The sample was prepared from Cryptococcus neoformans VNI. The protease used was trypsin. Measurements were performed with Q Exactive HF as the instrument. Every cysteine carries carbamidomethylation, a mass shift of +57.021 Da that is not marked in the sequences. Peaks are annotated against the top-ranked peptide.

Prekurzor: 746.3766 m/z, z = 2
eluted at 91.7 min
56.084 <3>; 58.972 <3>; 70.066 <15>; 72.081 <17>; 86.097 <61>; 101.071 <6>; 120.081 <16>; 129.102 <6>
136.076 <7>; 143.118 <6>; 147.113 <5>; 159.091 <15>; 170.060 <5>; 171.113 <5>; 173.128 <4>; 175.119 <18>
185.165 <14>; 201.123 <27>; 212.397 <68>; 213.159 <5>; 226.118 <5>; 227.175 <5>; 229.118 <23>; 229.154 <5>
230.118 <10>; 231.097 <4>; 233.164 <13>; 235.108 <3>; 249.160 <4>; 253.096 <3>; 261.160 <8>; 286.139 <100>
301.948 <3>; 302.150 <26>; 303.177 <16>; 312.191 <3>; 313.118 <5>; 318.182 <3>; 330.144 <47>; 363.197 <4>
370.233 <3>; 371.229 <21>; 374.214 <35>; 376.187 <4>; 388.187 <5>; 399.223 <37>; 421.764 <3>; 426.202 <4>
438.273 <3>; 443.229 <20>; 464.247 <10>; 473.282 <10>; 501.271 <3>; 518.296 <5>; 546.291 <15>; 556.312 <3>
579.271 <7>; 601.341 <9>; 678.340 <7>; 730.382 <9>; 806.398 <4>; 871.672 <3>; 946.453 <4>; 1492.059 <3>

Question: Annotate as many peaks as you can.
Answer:
72.081 → immonium V
86.097 → immonium L/I
101.071 → immonium Q
120.081 → immonium F
143.118 → LG-CO internal
171.113 → LG internal
175.119 → y1
201.123 → a2
229.118 → b2
233.164 → LF-CO internal
235.108 → FS internal
261.160 → LF internal
286.139 → b3
303.177 → y2
318.182 → GLF internal
371.229 → a4
374.214 → y3
399.223 → b4
473.282 → y4
518.296 → a5
546.291 → b5
601.341 → y5
730.382 → y6
946.453 → y8

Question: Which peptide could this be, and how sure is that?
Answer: DLGLFSEEQVAQR [confident]

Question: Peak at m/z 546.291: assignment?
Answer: The identity of the m/z 546.291 peak is b5: the first 5 residues (DLGLF), charge 1+.

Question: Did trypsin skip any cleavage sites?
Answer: It has none.

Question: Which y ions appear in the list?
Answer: y1, y2, y3, y4, y5, y6 and y8.

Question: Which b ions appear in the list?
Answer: b2, b3, b4 and b5.